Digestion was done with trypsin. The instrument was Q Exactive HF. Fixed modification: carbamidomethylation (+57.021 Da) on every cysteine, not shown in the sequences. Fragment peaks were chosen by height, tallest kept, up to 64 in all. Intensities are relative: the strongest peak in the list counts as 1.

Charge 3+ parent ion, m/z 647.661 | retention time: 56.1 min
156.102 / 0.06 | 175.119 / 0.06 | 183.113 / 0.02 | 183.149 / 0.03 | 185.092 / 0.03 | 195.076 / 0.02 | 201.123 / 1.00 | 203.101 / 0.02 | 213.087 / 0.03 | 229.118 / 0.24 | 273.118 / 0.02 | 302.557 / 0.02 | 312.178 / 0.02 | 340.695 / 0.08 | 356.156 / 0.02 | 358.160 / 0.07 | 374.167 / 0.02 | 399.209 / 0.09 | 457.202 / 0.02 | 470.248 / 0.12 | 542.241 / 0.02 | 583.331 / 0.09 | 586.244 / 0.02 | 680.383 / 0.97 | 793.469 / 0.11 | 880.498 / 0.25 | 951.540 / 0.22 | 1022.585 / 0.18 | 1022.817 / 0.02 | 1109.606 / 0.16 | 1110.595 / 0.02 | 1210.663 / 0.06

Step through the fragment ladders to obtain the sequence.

Charge 3+ and m/z 647.661 put the neutral mass of the precursor at 1939.961 Da.

y ladder (C-terminus first), start = water + proton (19.018):
y1 175.119: +156.101 = R
y2 312.178: +137.059 = H
y3 399.209: +87.031 = S
y4 470.248: +71.039 = A
y5 583.331: +113.083 = L/I
y6 680.383: +97.052 = P
y7 793.469: +113.086 = L/I
y8 880.498: +87.029 = S
y9 951.540: +71.042 = A
y10 1022.585: +71.045 = A
y11 1109.606: +87.021 = S
y12 1210.663: +101.057 = T
End of the y ladder to MH+: 730.31 = residues not identified by this step

From the N-terminus, the b series, with one proton (1.007) as its origin:
b2 229.118: +228.111 = a gap (could be D + L/I, or E + V, or M + P, in either order)
b3 358.160: +129.042 = E

Between the cleavages of b 358.160 and y 1210.663, by the precursor mass: 373.15 = residues not identified by this step

So far the sequence reads [228.111]E[373.15]TSAASLPLASHR, with masses in place of the unread parts. Read L as L or I.

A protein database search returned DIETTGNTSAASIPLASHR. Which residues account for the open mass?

Gap 228.111 -> DI (228.111)
Gap 373.15 -> TTGN (373.160)
The peptide's calculated mass is 1939.960 Da.

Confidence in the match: very strong, 99%
Peaks accounted for: {"175.12": "y1", "312.18": "y2", "399.21": "y3", "470.25": "y4", "583.33": "y5", "680.38": "y6", "340.70": "y6++", "793.47": "y7", "880.50": "y8", "951.54": "y9", "1022.59": "y10", "1109.61": "y11", "1210.66": "y12", "229.12": "b2", "358.16": "b3", "542.24": "b5-H2O", "201.12": "a2", "185.09": "int TT-H2O", "203.10": "int TT", "273.12": "int TGN", "374.17": "int TTGN"}